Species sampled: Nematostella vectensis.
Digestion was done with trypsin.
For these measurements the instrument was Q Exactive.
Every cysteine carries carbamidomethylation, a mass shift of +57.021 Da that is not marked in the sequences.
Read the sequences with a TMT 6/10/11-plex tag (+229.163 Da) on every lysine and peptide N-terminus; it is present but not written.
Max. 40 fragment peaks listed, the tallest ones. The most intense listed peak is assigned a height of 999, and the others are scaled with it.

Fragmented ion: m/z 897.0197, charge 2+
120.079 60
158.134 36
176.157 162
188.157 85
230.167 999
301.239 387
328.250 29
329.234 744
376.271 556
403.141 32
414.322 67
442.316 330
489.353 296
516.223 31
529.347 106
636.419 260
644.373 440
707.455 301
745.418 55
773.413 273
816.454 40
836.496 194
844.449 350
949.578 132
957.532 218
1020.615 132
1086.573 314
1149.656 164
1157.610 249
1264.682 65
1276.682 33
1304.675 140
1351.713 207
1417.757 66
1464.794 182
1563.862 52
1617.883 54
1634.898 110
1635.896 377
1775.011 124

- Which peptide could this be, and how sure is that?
  1. VISDEALEAFLK | firm, 99%

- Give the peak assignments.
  [(376.271, "y_1 +K"), (489.353, "y_2 +L"), (636.419, "y_3 +F"), (707.455, "y_4 +A"), (836.496, "y_5 +E"), (949.578, "y_6 +L"), (1020.615, "y_7 +A"), (1149.656, "y_8 +E"), (1264.682, "y_9 +D"), (1351.713, "y_10 +S"), (1464.794, "y_11 +I"), (329.234, "b_1 +V"), (442.316, "b_2 +I"), (529.347, "b_3 +S"), (644.373, "b_4 +D"), (773.413, "b_5 +E"), (844.449, "b_6 +A"), (957.532, "b_7 +L"), (1086.573, "b_8 +E"), (1157.610, "b_9 +A"), (1304.675, "b_10 +F"), (1417.757, "b_11 +L"), (301.239, "a_1"), (414.322, "a_2"), (745.418, "a_5"), (816.454, "a_6"), (1276.682, "a_10"), (403.141, "internal SDEA"), (120.079, "imm. F"), (230.167, "whole tag")]

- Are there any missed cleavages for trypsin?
  None present.